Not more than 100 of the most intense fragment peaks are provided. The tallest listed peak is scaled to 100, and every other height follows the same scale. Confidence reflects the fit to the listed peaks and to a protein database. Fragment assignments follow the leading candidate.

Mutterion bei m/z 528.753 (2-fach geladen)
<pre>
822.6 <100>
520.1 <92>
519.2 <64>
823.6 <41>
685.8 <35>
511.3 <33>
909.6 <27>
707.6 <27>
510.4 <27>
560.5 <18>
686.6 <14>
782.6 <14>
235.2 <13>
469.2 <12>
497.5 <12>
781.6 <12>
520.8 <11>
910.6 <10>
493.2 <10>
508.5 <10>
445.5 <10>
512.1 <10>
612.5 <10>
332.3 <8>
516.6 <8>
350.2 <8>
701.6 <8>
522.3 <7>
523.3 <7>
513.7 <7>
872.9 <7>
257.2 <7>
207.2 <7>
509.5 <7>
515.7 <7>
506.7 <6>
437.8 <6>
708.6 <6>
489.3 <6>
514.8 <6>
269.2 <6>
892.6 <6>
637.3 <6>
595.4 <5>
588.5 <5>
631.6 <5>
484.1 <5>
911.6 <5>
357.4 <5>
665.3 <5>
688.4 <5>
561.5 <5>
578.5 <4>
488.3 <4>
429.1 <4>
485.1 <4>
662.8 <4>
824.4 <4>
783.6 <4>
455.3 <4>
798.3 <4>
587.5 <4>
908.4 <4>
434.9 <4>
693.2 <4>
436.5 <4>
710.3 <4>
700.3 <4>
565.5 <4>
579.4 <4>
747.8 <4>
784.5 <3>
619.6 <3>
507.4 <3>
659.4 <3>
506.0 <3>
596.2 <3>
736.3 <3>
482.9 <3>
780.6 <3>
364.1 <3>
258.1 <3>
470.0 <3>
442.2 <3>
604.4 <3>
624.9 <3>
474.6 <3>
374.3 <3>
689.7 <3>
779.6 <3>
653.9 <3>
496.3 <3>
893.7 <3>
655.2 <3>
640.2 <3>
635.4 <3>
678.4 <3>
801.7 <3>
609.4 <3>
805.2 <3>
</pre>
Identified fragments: 445.5 -> y4 | 560.5 -> y5 +D | 707.6 -> y6 +F | 822.6 -> y7 +D | 909.6 -> y8 +S | 235.2 -> b2 +FS | 350.2 -> b3 +D | 497.5 -> b4 +F | 612.5 -> b5 +D | 910.6 -> b8 +ANL | 357.4 -> y3-NH3 | 332.3 -> b3-H2O | 520.1 -> p-H2O²⁺ | 561.5 -> y5 isotope | 708.6 -> y6 isotope | 823.6 -> y7 isotope | 911.6 -> b8 isotope
Proposed peptide: FSDFDANLK
Certainty: secure
Modified residues: none
Chemical formula: C48H69N11O16
Intensity explained: 42%
From protein: Uncharacterized protein (SELMODRAFT_446789, D8SUD0)
Protein positions: 183-191
Order taken from the database: A6-L8

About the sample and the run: Taxonomy: Selaginella moellendorffii. Recorded for this sample: run type: fraction series; material: green tissue; extract: native protein extract, size exclusion chromatography; fraction: SEC fraction 33. Digestion of the proteins employed trypsin. The experiment used Orbitrap Fusion Lumos as its mass spectrometer. The fragment scans are low resolution (about ±0.5 m/z).